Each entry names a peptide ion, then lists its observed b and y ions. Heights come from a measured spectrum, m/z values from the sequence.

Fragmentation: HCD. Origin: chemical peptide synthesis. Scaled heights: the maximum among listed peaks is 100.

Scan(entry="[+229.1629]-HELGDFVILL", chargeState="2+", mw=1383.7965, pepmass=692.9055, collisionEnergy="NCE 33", mz=[132.102,245.186,358.270,367.229,391.206,464.740,496.272,514.274,570.816,609.356,666.377,781.404,928.473,1027.541,1140.625], intensity=[1,19,1,2,38,100,4,45,4,3,2,18,26,38,13], label=["y1","y2","y3","b1","b5²⁺","b6²⁺","b2","b7²⁺","b8²⁺","b3","b4","b5","b6","b7","b8"])

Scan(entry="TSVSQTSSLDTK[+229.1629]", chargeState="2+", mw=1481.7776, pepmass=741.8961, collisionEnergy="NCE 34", mz=[189.087,288.155,375.187,376.276,477.323,490.777,503.246,592.350,604.294,705.434,792.466,879.498,980.546,1108.605,1195.637], intensity=[27,9,12,39,100,4,7,89,5,40,58,85,77,11,24], label=["b2","b3","b4","y1","y2","y7²⁺","b5","y3","b6","y4","y5","y6","y7","y8","y9"])

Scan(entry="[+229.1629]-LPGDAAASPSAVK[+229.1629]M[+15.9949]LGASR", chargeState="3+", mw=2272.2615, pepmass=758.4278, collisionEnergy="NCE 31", mz=[175.119,343.254,390.210,497.328,503.294,589.350,612.355,681.392,683.393,724.908,754.430,760.427,795.945,812.477,825.467,831.464,885.995,888.977,912.499,917.488,942.537,966.015,1006.566,1007.587,1050.082,1361.777,1448.809], intensity=[8,87,3,2,2,2,23,10,7,5,9,3,3,5,6,26,4,3,13,2,3,100,3,3,6,6,2], label=["y1","b1","y4","b3","y5","y9²⁺","b4","y11²⁺","b5","y12²⁺","b6","y13²⁺","y14²⁺","b13²⁺","b7","y15²⁺","b14²⁺","y16²⁺","b8","y17²⁺","b15²⁺","y18²⁺","b17²⁺","y7","b18²⁺","y11","y12"])

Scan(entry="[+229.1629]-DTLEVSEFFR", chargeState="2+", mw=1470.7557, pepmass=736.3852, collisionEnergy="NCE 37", mz=[175.119,322.187,345.197,446.245,469.256,559.329,598.298,685.330,688.371,784.399,787.440,874.472,913.441,1003.515,1026.526,1127.573,1150.583], intensity=[100,10,63,29,47,34,5,18,92,40,34,35,20,64,21,61,24], label=["y1","y2","b1","b2","y3","b3","y4","y5","b4","y6","b5","b6","y7","b7","y8","y9","b8"])

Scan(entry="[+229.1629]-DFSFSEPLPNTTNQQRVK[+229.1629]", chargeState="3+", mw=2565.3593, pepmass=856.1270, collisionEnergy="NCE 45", mz=[345.197,376.276,380.256,475.344,492.266,501.306,579.298,631.445,707.902,726.366,759.504,764.444,813.398,887.562,942.441,1001.605,1039.493,1102.653,1152.578,1203.701,1317.744,1414.796,1624.933], intensity=[100,42,2,17,33,1,61,2,8,26,2,1,24,1,21,2,5,3,2,2,3,8,2], label=["b1","y1","y4²⁺","y2","b2","y6²⁺","b3","y3","y10²⁺","b4","y4","y11²⁺","b5","y5","b6","y6","b7","y7","b8","y8","y9","y10","y12"])

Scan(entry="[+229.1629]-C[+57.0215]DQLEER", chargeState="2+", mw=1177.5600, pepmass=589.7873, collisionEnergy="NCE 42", mz=[175.119,304.162,390.201,505.228,546.288,633.286,674.347,746.370,789.374,875.413], intensity=[100,79,16,78,5,78,48,38,13,27], label=["y1","y2","b1","b2","y4","b3","y5","b4","y6","b5"])